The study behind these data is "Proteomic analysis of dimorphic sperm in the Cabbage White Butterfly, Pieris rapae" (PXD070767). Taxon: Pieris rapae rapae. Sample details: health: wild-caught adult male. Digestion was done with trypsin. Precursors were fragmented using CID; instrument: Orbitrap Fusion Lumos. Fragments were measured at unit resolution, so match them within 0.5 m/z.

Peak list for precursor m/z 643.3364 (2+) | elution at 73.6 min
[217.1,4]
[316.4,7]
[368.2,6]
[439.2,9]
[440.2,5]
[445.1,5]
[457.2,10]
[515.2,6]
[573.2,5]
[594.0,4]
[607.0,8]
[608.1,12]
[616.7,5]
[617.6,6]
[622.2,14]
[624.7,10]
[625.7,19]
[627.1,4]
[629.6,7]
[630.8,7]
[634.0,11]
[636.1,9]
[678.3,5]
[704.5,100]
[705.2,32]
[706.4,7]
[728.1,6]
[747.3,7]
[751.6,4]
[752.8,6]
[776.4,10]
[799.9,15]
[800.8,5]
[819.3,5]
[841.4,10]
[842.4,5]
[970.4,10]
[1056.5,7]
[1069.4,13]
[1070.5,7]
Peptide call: SEVEYYALLAK
Match confidence: firm
Also possible: -
PTMs: none | Matched intensity: 20% | Observed mass: 1284.658 Da
Peaks accounted for: {"217.1": "b(2)", "445.1": "b(4)", "515.2": "y(5)", "608.1": "b(5)", "634.0": "parent-H2O++", "678.3": "y(6)", "841.4": "y(7)", "970.4": "y(8)", "1069.4": "y(9)", "1070.5": "y(9) isotope"}